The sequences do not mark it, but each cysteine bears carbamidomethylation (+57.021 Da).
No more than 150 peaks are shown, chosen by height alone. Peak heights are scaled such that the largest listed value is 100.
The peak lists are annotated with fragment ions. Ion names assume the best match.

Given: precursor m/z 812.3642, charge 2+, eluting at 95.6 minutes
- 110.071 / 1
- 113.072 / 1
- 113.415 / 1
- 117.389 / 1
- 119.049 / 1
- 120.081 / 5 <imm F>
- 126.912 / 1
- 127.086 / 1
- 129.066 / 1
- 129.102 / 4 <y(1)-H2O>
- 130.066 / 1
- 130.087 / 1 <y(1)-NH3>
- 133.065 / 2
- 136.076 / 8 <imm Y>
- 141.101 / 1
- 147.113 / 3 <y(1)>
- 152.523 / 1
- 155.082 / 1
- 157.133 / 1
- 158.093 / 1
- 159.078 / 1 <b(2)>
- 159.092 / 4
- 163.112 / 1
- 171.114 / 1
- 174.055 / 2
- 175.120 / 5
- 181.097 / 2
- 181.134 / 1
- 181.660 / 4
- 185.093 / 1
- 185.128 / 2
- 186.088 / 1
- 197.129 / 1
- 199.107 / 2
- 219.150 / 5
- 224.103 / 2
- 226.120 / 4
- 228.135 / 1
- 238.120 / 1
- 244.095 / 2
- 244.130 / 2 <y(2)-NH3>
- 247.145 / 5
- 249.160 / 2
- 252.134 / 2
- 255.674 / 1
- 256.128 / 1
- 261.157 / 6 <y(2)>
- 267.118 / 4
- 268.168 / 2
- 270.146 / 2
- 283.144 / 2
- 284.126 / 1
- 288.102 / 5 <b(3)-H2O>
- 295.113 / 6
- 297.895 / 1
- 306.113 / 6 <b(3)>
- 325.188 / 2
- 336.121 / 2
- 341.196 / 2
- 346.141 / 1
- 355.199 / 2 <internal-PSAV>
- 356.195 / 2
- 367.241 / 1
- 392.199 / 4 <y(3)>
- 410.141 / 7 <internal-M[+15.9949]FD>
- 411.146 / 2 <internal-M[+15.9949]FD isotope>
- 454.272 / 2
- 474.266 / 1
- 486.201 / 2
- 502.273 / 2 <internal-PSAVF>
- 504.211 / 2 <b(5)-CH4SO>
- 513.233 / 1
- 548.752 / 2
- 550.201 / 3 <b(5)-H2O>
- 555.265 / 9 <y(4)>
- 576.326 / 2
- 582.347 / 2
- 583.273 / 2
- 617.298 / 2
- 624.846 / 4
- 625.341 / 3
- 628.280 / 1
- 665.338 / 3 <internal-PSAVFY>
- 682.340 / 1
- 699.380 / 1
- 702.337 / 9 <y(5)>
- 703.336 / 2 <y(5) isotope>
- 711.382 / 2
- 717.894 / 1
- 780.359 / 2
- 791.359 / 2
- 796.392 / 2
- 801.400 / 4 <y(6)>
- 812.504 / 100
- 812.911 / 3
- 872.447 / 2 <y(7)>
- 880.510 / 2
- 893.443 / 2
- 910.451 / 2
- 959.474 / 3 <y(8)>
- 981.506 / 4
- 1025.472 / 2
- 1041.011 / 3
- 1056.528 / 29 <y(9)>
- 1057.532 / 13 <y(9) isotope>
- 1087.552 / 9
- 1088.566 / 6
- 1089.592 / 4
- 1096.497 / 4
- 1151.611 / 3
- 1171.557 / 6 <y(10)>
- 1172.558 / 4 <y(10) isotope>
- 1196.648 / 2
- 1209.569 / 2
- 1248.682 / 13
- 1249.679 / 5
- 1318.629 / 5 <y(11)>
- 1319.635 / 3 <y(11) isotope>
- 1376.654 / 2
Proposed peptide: GTM[+15.9949]FDPSAVFYMNK
Confidence: 0.99
Modified residues: oxidation on M3
Matched intensity: 34%
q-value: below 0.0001
Order taken from the database: G1-T2

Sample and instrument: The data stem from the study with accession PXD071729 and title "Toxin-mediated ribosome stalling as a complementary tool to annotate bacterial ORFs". The sample was obtained from Mycobacterium tuberculosis H37Rv. Proteins were cut into peptides with trypsin. The peptides were measured on Orbitrap Eclipse.